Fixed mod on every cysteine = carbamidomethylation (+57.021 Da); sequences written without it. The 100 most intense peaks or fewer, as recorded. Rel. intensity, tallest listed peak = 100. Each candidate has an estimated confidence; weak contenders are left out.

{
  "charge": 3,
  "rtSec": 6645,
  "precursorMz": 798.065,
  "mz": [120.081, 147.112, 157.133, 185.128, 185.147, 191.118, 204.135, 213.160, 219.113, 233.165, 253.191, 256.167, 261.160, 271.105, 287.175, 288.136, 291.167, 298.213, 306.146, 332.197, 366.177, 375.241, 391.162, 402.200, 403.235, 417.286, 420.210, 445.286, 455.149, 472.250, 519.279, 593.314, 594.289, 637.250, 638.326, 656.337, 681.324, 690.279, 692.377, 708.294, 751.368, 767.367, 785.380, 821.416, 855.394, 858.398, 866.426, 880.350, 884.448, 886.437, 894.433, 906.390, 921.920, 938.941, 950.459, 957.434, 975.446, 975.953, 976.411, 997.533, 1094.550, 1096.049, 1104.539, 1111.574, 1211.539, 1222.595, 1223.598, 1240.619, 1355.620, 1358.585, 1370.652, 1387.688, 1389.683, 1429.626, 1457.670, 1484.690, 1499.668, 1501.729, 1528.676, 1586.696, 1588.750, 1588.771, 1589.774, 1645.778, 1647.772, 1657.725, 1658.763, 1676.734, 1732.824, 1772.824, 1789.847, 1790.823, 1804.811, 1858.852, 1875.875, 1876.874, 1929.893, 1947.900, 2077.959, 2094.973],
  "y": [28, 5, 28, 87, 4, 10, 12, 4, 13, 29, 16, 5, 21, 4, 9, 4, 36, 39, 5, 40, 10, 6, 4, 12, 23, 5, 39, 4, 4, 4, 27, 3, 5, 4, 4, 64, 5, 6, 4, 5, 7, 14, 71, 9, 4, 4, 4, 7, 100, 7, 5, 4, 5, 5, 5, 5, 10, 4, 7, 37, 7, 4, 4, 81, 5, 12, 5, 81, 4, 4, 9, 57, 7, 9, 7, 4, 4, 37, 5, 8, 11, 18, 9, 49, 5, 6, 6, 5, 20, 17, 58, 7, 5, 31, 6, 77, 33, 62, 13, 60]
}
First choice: IAIFASGSGSNFENIVEHVESGK (0.99)
Modifications: none
Elemental formula: C105H162N28O36
Share of listed intensity explained: 83%
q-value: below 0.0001
Protein's organism: Staphylococcus aureus
Peak annotations: imm(F) 120.081, y1 147.112, a2 157.133, b2 185.128, int FA-CO 191.118, y2 204.135, int IV 213.160, int FA 219.113, int IF-CO 233.165, int IF 261.160, int FAS-H2O 288.136, y3 291.167, b3 298.213, int FAS 306.146, int AIF 332.197, int VEH 366.177, int NFE 391.162, y4-H2O 402.200, int AIFA 403.235, a4 417.286, y4 420.210, b4 445.286, y5 519.279, y6-H2O 638.326, y6 656.337, y13 2+ 751.368, y7-H2O 767.367, y7 785.380, y16-NH3 2+ 858.398, y8 884.448, y18 2+ 938.941, y9 997.533, y10-NH3 1094.550, y21 2+ 1104.539, y10 1111.574, y11 1240.619, y12-NH3 1370.652, y12 1387.688, y13-NH3 1484.690, y13 1501.729, y14 1588.750, y15 1645.778, y16 1732.824, y17-NH3 1772.824, y17 1789.847, y18-H2O 1858.852, y18 1876.874, y19-H2O 1929.893, y19 1947.900, y20-NH3 2077.959, y20 2094.973

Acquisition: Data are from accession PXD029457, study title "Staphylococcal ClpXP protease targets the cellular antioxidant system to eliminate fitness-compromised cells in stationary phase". The sample material stems from Staphylococcus aureus. Protein cleavage by trypsin. The instrument used was Orbitrap Fusion Lumos.